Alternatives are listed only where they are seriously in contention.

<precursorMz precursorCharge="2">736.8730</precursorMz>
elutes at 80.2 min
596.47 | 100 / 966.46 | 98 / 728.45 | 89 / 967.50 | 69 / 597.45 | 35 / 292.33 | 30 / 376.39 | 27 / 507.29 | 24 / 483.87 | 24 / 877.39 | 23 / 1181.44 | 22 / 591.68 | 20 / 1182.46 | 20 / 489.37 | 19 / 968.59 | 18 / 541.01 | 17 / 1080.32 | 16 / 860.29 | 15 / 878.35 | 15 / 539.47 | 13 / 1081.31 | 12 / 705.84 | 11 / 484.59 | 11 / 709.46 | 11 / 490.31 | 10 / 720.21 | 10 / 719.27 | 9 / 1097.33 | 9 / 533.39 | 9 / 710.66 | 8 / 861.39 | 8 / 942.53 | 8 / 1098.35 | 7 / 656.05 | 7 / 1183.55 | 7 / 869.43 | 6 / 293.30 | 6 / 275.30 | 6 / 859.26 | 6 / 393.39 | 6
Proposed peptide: YQTNPC[Carbamidomethyl]IGYK[TMT6plex]
ID confidence: 99%
Modifications: carbamidomethylation on C6 and a TMT 6/10/11-plex tag on K10 | Precursor mass error: -1.2 ppm | Explained intensity: 75% | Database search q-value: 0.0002 | From protein: Integrin beta-5 (Itgb5, O70309) | Species: Mus musculus | Precursor neutral mass: 1471.731 Da | Order not shown by the fragments: Y1-Q2
Identified fragments: 275.30 -> b2-NH3 | 292.33 -> b2 | 376.39 -> y1 | 393.39 -> b3 | 483.87 -> y6^2 | 489.37 -> b4-H2O | 507.29 -> b4 | 539.47 -> y2 | 541.01 -> y7^2 | 591.68 -> y8^2 | 596.47 -> y3 | 597.45 -> y3 13C | 709.46 -> y4 | 859.26 -> b7-H2O | 860.29 -> b7-NH3 | 861.39 -> b7-NH3 13C | 869.43 -> y5 | 877.39 -> b7 | 878.35 -> b7 13C | 966.46 -> y6 | 967.50 -> y6 13C | 1080.32 -> y7 or b9-NH3 | 1097.33 -> b9 | 1098.35 -> b9 13C | 1181.44 -> y8 | 1182.46 -> y8 13C

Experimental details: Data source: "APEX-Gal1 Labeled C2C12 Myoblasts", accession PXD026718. Biological source: Mus musculus. The study looks for cell-surface interaction partners of the glycan binding protein galectin-1 in mouse myoblasts, since these interactions influence myogenic differentiation. A proximity labeling (APEX) galectin-1 construct biotinylated nearby proteins, which were enriched on streptavidin and quantified by TMT-multiplexed LC-MS/MS. The sample: strain: C2C12; material: myoblast cells; treatment: APEX-galectin-1 proximity labeling; extract: streptavidin enrichment of biotinylated proteins. Digestion of the proteins employed trypsin. MS instrument: Orbitrap Fusion | fragmentation: CID. Fragment tolerance: 0.5 m/z.